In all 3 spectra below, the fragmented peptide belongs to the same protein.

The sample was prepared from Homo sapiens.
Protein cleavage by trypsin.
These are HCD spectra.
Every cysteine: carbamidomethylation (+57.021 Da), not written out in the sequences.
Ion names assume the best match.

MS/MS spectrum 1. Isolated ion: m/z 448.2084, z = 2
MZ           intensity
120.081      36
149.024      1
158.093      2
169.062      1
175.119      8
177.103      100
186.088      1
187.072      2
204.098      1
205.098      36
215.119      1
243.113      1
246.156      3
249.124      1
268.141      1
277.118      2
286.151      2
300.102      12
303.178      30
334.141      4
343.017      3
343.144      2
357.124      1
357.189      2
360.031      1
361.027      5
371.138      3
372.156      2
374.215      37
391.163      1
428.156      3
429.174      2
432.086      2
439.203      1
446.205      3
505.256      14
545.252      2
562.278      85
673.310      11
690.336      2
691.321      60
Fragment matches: 175.119 y1 | 246.156 y2 | 303.178 y3 | 374.215 y4 | 505.256 y5 | 562.278 y6 | 691.321 y7 | 205.098 b2 | 334.141 b3 | 391.163 b4 | 158.093 y1-NH3 | 286.151 y3-NH3 | 357.189 y4-NH3 | 545.252 y6-NH3 | 177.103 a2 | 439.203 p-H2O 2+ | 187.072 int(Q(deam)G) | 249.124 int(FQ(deam)-CO) | 277.118 int(FQ(deam)) | 120.081 imm(F)
Candidate: GFQ(deam)GMAGAR
Match confidence: secure, 99%

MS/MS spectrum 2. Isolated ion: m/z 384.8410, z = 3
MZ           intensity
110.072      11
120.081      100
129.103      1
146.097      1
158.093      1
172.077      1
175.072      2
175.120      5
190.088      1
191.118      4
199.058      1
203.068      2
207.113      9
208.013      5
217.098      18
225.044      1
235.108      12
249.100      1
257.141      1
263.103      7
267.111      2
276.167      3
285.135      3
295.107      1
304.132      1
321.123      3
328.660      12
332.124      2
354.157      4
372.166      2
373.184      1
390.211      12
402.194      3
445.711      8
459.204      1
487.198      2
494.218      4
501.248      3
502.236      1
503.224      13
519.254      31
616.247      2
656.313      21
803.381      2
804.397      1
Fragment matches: 175.120 y1 | 276.167 y2 | 390.211 y3 | 519.254 y4 | 656.313 y5 | 328.660 y5 2+ | 803.381 y6 | 402.194 y6 2+ | 445.711 y7 2+ | 503.224 y8 2+ | 263.103 b2 | 158.093 y1-NH3 | 373.184 y3-NH3 | 501.248 y4-H2O | 494.218 y8-H2O 2+ | 332.124 b3-H2O | 616.247 b5-H2O | 235.108 a2 | 175.072 int(DS-CO) | 203.068 int(DS) | 249.100 int(HE-H2O) | 257.141 int(FH-CO) | 267.111 int(HE) | 285.135 int(FH) | 354.157 int(SFH-H2O) | 372.166 int(SFH) | 487.198 int(DSFH) | 110.072 imm(H) | 120.081 imm(F)
Candidate: FDSFHENTR
Match confidence: secure, 99%

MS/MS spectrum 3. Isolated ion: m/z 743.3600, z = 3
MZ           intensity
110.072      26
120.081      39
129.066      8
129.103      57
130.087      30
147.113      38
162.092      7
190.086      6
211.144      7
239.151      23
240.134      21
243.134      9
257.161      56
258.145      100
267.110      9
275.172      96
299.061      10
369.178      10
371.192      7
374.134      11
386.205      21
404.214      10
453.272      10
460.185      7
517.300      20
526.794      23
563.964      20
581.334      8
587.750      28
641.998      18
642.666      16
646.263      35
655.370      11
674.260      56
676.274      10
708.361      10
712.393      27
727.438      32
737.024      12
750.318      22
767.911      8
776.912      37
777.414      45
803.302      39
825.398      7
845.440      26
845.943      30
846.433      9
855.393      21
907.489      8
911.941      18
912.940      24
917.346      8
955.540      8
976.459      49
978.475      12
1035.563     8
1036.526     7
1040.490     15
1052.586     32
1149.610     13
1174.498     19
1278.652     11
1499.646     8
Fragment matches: 147.113 y1 | 275.172 y2 | 404.214 y3 | 517.300 y4 | 727.438 y6 | 955.540 y8 | 1052.586 y9 | 526.794 y9 2+ | 655.370 y11 2+ | 712.393 y12 2+ | 776.912 y13 2+ | 845.440 y14 2+ | 641.998 y16 3+ | 190.086 b1 | 676.274 b5 | 460.185 b7 2+ | 912.940 b15 2+ | 129.103 y1-H2O | 130.087 y1-NH3 | 257.161 y2-H2O | 258.145 y2-NH3 | 386.205 y3-H2O | 1035.563 y9-NH3 | 767.911 y13-H2O 2+ | 374.134 b3-H2O | 162.092 a1 | 211.144 int(PI) | 243.134 int(LE) | 267.110 int(HE) | 371.192 int(LEQ) | 453.272 int(PILE) | 581.334 int(PILEQ) | 110.072 imm(H) | 120.081 imm(F) | 777.414 y13 2+ iso1 | 845.943 y14 2+ iso1
Candidate: (ac)-FDSFHENTRPPMPILEQK
Match confidence: probable, 90%

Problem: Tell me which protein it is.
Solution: Collagen alpha-1(XX) chain (COL20A1, Q9P218).

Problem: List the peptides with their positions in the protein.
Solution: GFQGMAGAR (1153-1161), FDSFHENTR (1210-1218), FDSFHENTRPPMPILEQK (1210-1227).

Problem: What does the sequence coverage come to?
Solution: 27/1284 residues (2%).